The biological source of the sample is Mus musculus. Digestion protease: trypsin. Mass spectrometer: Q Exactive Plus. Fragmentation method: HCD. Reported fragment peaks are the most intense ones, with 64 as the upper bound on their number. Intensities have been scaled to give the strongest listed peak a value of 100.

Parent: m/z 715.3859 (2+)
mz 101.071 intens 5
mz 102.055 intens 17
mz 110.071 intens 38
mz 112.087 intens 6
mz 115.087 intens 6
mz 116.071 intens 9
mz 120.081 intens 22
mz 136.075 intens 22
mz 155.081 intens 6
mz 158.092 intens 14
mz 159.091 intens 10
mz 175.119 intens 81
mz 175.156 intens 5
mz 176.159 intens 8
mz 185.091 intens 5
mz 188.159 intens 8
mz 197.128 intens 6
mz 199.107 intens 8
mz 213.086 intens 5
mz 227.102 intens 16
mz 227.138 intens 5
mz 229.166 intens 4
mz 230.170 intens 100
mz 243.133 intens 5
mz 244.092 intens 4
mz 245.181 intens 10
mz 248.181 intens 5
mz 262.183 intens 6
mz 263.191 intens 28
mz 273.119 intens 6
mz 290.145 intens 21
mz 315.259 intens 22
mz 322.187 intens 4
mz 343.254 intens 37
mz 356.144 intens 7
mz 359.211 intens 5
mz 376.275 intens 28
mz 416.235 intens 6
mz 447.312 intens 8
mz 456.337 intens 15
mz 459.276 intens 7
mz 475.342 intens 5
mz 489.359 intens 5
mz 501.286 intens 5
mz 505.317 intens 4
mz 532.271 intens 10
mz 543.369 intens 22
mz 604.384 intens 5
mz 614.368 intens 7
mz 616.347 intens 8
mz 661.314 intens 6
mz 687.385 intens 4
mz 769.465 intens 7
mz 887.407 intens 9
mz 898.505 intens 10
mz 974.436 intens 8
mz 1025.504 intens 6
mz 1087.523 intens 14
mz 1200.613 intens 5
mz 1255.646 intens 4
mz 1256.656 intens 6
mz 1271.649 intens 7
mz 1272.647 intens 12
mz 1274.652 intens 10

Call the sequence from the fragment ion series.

The precursor is at m/z 715.3859, its charge is 2+, and its neutral mass is 1428.757 Da.

The y ions, taken from the C-terminus, build up from water plus a proton (19.018):
y1 175.119: +156.101 = R
y2 290.145: +115.026 = D
y4 532.271: +242.126 = a gap, perhaps E + L/I
y5 661.314: +129.043 = E
y7 887.407: +226.093 = a gap, perhaps E + P
y8 974.436: +87.029 = S
y9 1087.523: +113.087 = L/I
How far from the last y ion to MH+? 342.24 = L/I with the terminal +229.16

b fragments, read from the N-terminus, starting with one proton (1.007):
b1 343.254: +342.247 = L/I with the terminal +229.16
b2 456.337: +113.083 = L/I
b3 543.369: +87.032 = S
b5 769.465: +226.096 = a gap, perhaps E + P
b6 898.505: +129.040 = E

Combined: [TMT6plex]-LLS[226.096]E[242.126]DR. These steps give only the mass of each gap. Mass does not tell L from I, so L stands for either.

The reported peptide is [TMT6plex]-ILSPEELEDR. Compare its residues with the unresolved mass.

226.096 = PE (calculated 226.095)
242.126 = LE (calculated 242.127)
The peptide's calculated mass is 1428.766 Da.

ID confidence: 99%
Annotation:
* 230.170 = intact tag
* 175.119 = y1
* 343.254 = b1
* 315.259 = a1
* 543.369 = b3
* 290.145 = y2
* 102.055 = immonium E
* 456.337 = b2
* 1087.523 = y9
* 158.092 = y1-NH3
* 532.271 = y4
* 898.505 = b6
* 887.407 = y7
* 974.436 = y8
* 356.144 = PEE internal
* 769.465 = b5
* 112.087 = immonium R-NH3
* 661.314 = y5
* 273.119 = y2-NH3